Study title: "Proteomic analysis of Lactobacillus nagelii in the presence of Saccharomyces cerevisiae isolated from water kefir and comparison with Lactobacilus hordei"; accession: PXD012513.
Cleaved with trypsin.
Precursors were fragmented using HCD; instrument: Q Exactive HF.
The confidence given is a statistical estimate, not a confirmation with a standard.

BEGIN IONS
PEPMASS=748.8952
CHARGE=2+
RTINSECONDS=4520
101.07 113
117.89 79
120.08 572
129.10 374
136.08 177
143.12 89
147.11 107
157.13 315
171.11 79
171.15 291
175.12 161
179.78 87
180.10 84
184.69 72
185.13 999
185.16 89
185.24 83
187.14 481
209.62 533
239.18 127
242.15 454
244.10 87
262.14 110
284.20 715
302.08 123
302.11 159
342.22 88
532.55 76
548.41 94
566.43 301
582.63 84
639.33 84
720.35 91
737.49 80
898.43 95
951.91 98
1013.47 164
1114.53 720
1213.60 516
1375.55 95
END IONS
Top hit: IAVVTDSTAYLTDK - 99%
Chemical formula: C66H109N15O24; Share of listed intensity explained: 49%; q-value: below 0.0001; Taxon: Liquorilactobacillus hordei; Observed mass: 1495.776 Da
Fragment annotation: b2 (185.13); y10 (1114.53); b3 (284.20); y11 (1213.60); y1-H2O (129.10); a2 (157.13); immonium Y (136.08); y9 (1013.47); y2 (262.14); y1 (147.11); int AV-CO (143.12); y5 (639.33); int AV (171.11)